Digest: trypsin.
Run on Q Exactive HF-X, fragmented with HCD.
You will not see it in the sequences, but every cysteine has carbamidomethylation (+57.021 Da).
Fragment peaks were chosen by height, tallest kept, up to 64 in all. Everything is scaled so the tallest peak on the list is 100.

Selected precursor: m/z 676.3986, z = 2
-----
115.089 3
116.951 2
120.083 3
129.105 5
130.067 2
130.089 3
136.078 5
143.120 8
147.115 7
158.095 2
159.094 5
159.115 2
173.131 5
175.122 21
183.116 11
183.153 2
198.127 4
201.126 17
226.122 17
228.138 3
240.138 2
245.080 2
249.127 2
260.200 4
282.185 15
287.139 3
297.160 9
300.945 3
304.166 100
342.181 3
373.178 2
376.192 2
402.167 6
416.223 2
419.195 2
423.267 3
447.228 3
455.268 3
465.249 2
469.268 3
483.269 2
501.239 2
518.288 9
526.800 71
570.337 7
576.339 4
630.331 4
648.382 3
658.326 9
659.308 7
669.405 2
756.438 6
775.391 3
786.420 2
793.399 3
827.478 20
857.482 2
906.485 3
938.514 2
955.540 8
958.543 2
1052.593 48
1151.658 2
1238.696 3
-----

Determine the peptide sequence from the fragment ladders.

Given a precursor m/z of 676.3986 and a charge of 2+, the neutral mass equals 1350.783 Da.

Start at 19.018 (water plus a proton) and follow the y series from the C-terminus:
y1 147.115: +128.097 = K
y2 260.200: +113.085 = L/I
y3 423.267: +163.067 = Y
y4 570.337: +147.070 = F
y5 669.405: +99.068 = V
y6 756.438: +87.033 = S
y7 827.478: +71.040 = A
y8 955.540: +128.062 = Q
y9 1052.593: +97.053 = P
y10 1151.658: +99.065 = V
y11 1238.696: +87.038 = S
From: last y ion; to: whole peptide (MH+); difference: 113.09 = L/I

ISVPQASVFYLK matches; calculated mass 1350.755 Da. Note that the steps do not separate L from I.

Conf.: 0.99
Fragment assignments: Imm-F at 120.08; y1-H2O at 129.11; y1-NH3 at 130.09; Imm-Y at 136.08; y1 at 147.12; a2 at 173.13; b2-H2O at 183.12; int PQ-CO at 198.13; b2 at 201.13; int PQ at 226.12; y2 at 260.20; b3-H2O at 282.19; int QAS at 287.14; int PQA at 297.16; y3 at 423.27; y8-H2O++ at 469.27; y9-NH3++ at 518.29; y9++ at 526.80; y4 at 570.34; y10++ at 576.34; int PQASVF at 630.33; y5 at 669.41; y6 at 756.44; y7 at 827.48; y8-NH3 at 938.51; y8 at 955.54; y9 at 1052.59; y10 at 1151.66; y11 at 1238.70